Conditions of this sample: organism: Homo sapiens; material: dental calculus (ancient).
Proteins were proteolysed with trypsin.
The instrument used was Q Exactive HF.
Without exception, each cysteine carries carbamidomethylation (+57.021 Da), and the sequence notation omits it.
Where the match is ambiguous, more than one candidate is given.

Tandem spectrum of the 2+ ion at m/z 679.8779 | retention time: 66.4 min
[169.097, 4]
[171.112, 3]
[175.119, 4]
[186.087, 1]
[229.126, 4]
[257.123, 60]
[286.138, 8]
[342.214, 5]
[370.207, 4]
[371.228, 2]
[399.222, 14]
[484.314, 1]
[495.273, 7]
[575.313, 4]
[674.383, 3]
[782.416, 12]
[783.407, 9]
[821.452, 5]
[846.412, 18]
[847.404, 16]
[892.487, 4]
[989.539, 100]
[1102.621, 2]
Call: AGQIPAFVSEIAR
Reliability: near certain, 99%
Next best: none
PTMs: none; Molecular formula: C61H99N17O18; Monoisotopic mass: 1357.7354 Da; Bonds covered: 7 of 12; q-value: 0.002; Precursor neutral mass: 1357.741 Da
Ions assigned:
175.119 → y1
575.313 → y5
674.383 → y6
821.452 → y7
892.487 → y8
989.539 → y9
495.273 → y9^2
1102.621 → y10
257.123 → b3
370.207 → b4
342.214 → y3-NH3
169.097 → int. PA
186.087 → int. GQ